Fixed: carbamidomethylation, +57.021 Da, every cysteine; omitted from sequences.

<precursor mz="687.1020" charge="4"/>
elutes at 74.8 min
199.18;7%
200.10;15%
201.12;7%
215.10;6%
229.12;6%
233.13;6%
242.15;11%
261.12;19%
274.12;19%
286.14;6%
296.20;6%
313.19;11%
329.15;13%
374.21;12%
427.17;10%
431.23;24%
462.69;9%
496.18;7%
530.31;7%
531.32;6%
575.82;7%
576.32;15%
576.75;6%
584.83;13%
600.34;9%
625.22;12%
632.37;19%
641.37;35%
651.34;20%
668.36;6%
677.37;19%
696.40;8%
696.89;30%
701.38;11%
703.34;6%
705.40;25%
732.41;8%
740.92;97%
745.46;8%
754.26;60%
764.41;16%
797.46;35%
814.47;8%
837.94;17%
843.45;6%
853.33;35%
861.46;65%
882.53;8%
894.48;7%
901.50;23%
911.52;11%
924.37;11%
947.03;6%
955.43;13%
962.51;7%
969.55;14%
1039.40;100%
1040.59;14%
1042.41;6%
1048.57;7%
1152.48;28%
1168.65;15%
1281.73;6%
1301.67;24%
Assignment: S[Formyl]NHEEEVADLLAQIQASHITVERK
Estimated confidence: low, 50%
Could also be: [Formyl]-SNHEEEVADLLAQIQASHITVERK (very low, 25%)
Fragment assignments, taking the likeliest candidate:
531.32	y4+
632.37	y5+
745.46	y6+
882.53	y7+
969.55	y8+
1040.59	y9+
1168.65	y10+
584.83	y10++
1281.73	y11+
641.37	y11++
705.40	y12++
740.92	y13++
797.46	y14++
911.52	y16++
947.03	y17++
496.18	b4+
625.22	b5+
754.26	b6+
853.33	b7+
427.17	b7++
924.37	b8+
462.69	b8++
1039.40	b9+
1152.48	b10+
576.75	b10++
575.82	y10-H2O++
576.32	y10-NH3++
696.40	y12-H2O++
696.89	y12-NH3++
732.41	y13-NH3++
200.10	internal AQ
201.12	internal TV
229.12	internal EV
242.15	internal QI
286.14	internal VAD
313.19	internal LAQ

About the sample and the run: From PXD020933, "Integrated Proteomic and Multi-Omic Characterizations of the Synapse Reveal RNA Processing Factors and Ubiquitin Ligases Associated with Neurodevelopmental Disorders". Species listed for the study: Homo sapiens and Mus musculus. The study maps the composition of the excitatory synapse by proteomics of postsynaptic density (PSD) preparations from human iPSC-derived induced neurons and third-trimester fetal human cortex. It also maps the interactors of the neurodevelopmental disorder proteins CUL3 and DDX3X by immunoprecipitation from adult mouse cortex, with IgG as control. Conditions of this sample: strain: hiPSC-derived induced neurons; material: induced neurons; time: 3 weeks; extract: postsynaptic density fraction. Digestion enzyme: trypsin. Fragmentation was carried out by HCD, with Q Exactive as the instrument.